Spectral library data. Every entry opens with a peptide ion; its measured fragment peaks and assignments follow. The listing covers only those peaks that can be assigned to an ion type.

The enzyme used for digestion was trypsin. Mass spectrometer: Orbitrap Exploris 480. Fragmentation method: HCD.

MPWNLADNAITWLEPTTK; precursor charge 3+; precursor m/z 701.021
  m/z = 129.103 | rel_int = 25.02 | assignment = y1-H2O
  m/z = 159.093 | rel_int = 65.11 | assignment = immonium W
  m/z = 248.162 | rel_int = 20.72 | assignment = y2
  m/z = 446.263 | rel_int = 90.59 | assignment = y4
  m/z = 557.293 | rel_int = 30.50 | assignment = y5-H2O
  m/z = 575.309 | rel_int = 32.31 | assignment = y5
  m/z = 688.393 | rel_int = 83.85 | assignment = y6
  m/z = 828.372 | rel_int = 28.89 | assignment = b7
  m/z = 874.472 | rel_int = 44.74 | assignment = y7
  m/z = 942.420 | rel_int = 30.30 | assignment = b8
  m/z = 975.521 | rel_int = 100.00 | assignment = y8
  m/z = 996.440 | rel_int = 22.98 | assignment = b9-NH3
  m/z = 1013.462 | rel_int = 42.44 | assignment = b9
Assignment confidence: 0.99

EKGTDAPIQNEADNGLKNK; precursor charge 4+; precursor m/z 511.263
  m/z = 101.071 | rel_int = 25.48 | assignment = immonium Q
  m/z = 129.103 | rel_int = 43.34 | assignment = y1-H2O
  m/z = 147.114 | rel_int = 13.45 | assignment = y1
  m/z = 261.157 | rel_int = 21.61 | assignment = y2
  m/z = 341.164 | rel_int = 19.31 | assignment = b7-H2O²⁺
  m/z = 350.171 | rel_int = 31.76 | assignment = b7²⁺
  m/z = 389.252 | rel_int = 17.20 | assignment = y3
  m/z = 394.719 | rel_int = 13.55 | assignment = y7²⁺
  m/z = 430.236 | rel_int = 17.76 | assignment = y8²⁺
  m/z = 480.922 | rel_int = 21.17 | assignment = y13³⁺
  m/z = 494.761 | rel_int = 17.06 | assignment = y9²⁺
  m/z = 513.234 | rel_int = 12.65 | assignment = b5-H2O
  m/z = 551.783 | rel_int = 53.84 | assignment = y10²⁺
  m/z = 584.272 | rel_int = 50.28 | assignment = b6-H2O
  m/z = 602.281 | rel_int = 89.47 | assignment = b6
  m/z = 606.804 | rel_int = 40.67 | assignment = y11-H2O²⁺
  m/z = 607.298 | rel_int = 100.00 | assignment = y11-NH3²⁺
  m/z = 615.810 | rel_int = 31.10 | assignment = y11²⁺
  m/z = 672.355 | rel_int = 15.31 | assignment = y12²⁺
  m/z = 673.401 | rel_int = 27.83 | assignment = y6
  m/z = 788.430 | rel_int = 21.73 | assignment = y7
  m/z = 812.419 | rel_int = 16.82 | assignment = b8
  m/z = 859.465 | rel_int = 30.22 | assignment = y8
  m/z = 988.509 | rel_int = 13.28 | assignment = y9
  m/z = 1102.560 | rel_int = 13.02 | assignment = y10
Assignment confidence: 0.99

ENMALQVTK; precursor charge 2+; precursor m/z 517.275
  m/z = 102.056 | rel_int = 12.61 | assignment = a1
  m/z = 104.053 | rel_int = 37.85 | assignment = immonium M
  m/z = 129.103 | rel_int = 29.88 | assignment = y1-H2O
  m/z = 130.088 | rel_int = 10.75 | assignment = y1-NH3
  m/z = 147.114 | rel_int = 25.91 | assignment = y1
  m/z = 216.100 | rel_int = 6.82 | assignment = a2
  m/z = 226.084 | rel_int = 31.66 | assignment = b2-H2O
  m/z = 228.136 | rel_int = 9.77 | assignment = internal-QV
  m/z = 242.151 | rel_int = 11.39 | assignment = internal-LQ
  m/z = 244.094 | rel_int = 29.02 | assignment = b2
  m/z = 248.162 | rel_int = 40.07 | assignment = y2
  m/z = 313.189 | rel_int = 7.45 | assignment = internal-ALQ
  m/z = 347.232 | rel_int = 34.13 | assignment = y3
  m/z = 357.125 | rel_int = 43.01 | assignment = b3-H2O
  m/z = 358.113 | rel_int = 8.18 | assignment = b3-NH3
  m/z = 428.164 | rel_int = 26.00 | assignment = b4-H2O
  m/z = 457.282 | rel_int = 11.55 | assignment = y4-H2O
  m/z = 475.293 | rel_int = 35.99 | assignment = y4
  m/z = 541.248 | rel_int = 7.84 | assignment = b5-H2O
  m/z = 588.375 | rel_int = 100.00 | assignment = y5
  m/z = 659.413 | rel_int = 90.76 | assignment = y6
  m/z = 790.455 | rel_int = 45.63 | assignment = y7
Assignment confidence: 0.99

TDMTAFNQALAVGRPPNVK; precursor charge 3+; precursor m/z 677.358
  m/z = 104.053 | rel_int = 65.23 | assignment = immonium M
  m/z = 120.082 | rel_int = 45.56 | assignment = immonium F
  m/z = 129.103 | rel_int = 46.30 | assignment = y1-H2O
  m/z = 147.114 | rel_int = 22.55 | assignment = y1
  m/z = 189.089 | rel_int = 29.69 | assignment = a2
  m/z = 217.083 | rel_int = 91.28 | assignment = b2
  m/z = 233.098 | rel_int = 15.99 | assignment = internal-MT
  m/z = 243.111 | rel_int = 21.58 | assignment = internal-NQ
  m/z = 314.149 | rel_int = 15.16 | assignment = internal-NQA
  m/z = 330.112 | rel_int = 16.22 | assignment = b3-H2O
  m/z = 348.126 | rel_int = 23.50 | assignment = b3
  m/z = 449.180 | rel_int = 15.98 | assignment = b4
  m/z = 461.220 | rel_int = 15.78 | assignment = internal-AFNQ
  m/z = 502.199 | rel_int = 22.22 | assignment = b5-H2O
  m/z = 525.834 | rel_int = 15.09 | assignment = y10²⁺
  m/z = 554.339 | rel_int = 43.79 | assignment = y5
  m/z = 561.351 | rel_int = 23.46 | assignment = y11²⁺
  m/z = 625.383 | rel_int = 16.01 | assignment = y12²⁺
  m/z = 682.403 | rel_int = 62.18 | assignment = y13²⁺
  m/z = 755.932 | rel_int = 61.77 | assignment = y14²⁺
  m/z = 767.460 | rel_int = 83.54 | assignment = y7
  m/z = 791.456 | rel_int = 61.93 | assignment = y15²⁺
  m/z = 841.979 | rel_int = 84.69 | assignment = y16²⁺
  m/z = 866.530 | rel_int = 67.65 | assignment = y8
  m/z = 937.567 | rel_int = 100.00 | assignment = y9
  m/z = 1050.654 | rel_int = 75.97 | assignment = y10
  m/z = 1121.690 | rel_int = 57.20 | assignment = y11
Assignment confidence: 0.99

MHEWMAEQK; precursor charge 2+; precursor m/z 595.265
  m/z = 101.072 | rel_int = 13.39 | assignment = immonium Q
  m/z = 104.054 | rel_int = 14.23 | assignment = immonium M
  m/z = 110.072 | rel_int = 19.86 | assignment = immonium H
  m/z = 129.103 | rel_int = 26.91 | assignment = y1-H2O
  m/z = 147.114 | rel_int = 19.48 | assignment = y1
  m/z = 241.114 | rel_int = 22.27 | assignment = a2
  m/z = 257.163 | rel_int = 12.80 | assignment = y2-H2O
  m/z = 258.145 | rel_int = 22.00 | assignment = y2-NH3
  m/z = 267.111 | rel_int = 11.42 | assignment = internal-HE
  m/z = 269.108 | rel_int = 100.00 | assignment = b2
  m/z = 275.173 | rel_int = 18.27 | assignment = y2
  m/z = 386.206 | rel_int = 10.73 | assignment = y3-H2O
  m/z = 398.152 | rel_int = 47.72 | assignment = b3
  m/z = 475.254 | rel_int = 18.06 | assignment = y4
  m/z = 529.743 | rel_int = 66.22 | assignment = y8²⁺
  m/z = 584.232 | rel_int = 11.44 | assignment = b4
  m/z = 606.294 | rel_int = 17.37 | assignment = y5
  m/z = 715.271 | rel_int = 11.95 | assignment = b5
  m/z = 786.304 | rel_int = 15.29 | assignment = b6
  m/z = 792.376 | rel_int = 42.97 | assignment = y6
  m/z = 903.411 | rel_int = 10.27 | assignment = y7-H2O
  m/z = 915.351 | rel_int = 13.45 | assignment = b7
  m/z = 921.419 | rel_int = 72.96 | assignment = y7
  m/z = 1058.484 | rel_int = 12.36 | assignment = y8
Assignment confidence: 0.99